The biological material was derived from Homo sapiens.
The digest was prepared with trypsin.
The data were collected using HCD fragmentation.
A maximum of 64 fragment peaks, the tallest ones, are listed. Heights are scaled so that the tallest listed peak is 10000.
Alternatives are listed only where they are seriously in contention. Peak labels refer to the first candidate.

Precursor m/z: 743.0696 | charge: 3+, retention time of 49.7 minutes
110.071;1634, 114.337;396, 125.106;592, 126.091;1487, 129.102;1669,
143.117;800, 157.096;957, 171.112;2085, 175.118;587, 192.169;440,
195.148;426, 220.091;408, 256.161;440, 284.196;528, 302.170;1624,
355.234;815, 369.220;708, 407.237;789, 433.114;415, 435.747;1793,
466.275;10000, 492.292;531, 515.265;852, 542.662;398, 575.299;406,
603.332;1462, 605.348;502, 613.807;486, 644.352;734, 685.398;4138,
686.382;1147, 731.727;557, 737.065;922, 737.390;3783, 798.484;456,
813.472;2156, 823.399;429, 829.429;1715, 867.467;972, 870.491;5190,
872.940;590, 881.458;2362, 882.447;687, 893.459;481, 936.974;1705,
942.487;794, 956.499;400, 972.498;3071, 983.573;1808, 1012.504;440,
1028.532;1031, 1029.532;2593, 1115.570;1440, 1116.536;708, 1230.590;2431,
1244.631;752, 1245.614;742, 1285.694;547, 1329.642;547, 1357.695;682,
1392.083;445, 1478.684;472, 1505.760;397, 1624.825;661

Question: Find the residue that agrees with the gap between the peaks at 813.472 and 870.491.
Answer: The match is glycine (G): gap 57.019, residue mass 57.021.

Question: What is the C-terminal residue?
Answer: R, that is, arginine.

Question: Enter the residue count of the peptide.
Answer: A total of 21 residues.

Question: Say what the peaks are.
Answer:
mz,ion
110.071,imm H
143.117,a1
171.112,b1
175.118,y1
284.196,b2
302.170,y5^2
355.234,b3
369.220,y3
407.237,y7^2
435.747,y8^2
466.275,y4
492.292,y9^2
515.265,b10^2
603.332,y5
613.807,b12-H2O^2
737.065,precursor-H2O^3
737.390,precursor-NH3^3
813.472,y7
829.429,y16^2
870.491,y8
872.940,b17-NH3^2
881.458,b17^2
893.459,y17^2
936.974,y18^2
942.487,b9
972.498,y19^2
983.573,y9
1012.504,b10-NH3
1029.532,b10
1116.536,b11
1285.694,y12
1357.695,b13
1624.825,b16

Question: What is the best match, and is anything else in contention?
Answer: {"[Acetyl]-KLASQGDSISSQLGPIHPPPR": "highly likely, 90%"}

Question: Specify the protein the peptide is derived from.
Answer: Far upstream element-binding protein 2 (KHSRP, Q92945), residues 122 to 142.

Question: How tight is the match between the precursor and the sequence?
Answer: The theoretical value, m/z 743.0658, yields a relative error of +5.1 ppm.

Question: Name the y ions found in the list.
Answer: y1, y3, y4, y5, y7, y8, y9, y12, y16, y17, y18 and y19.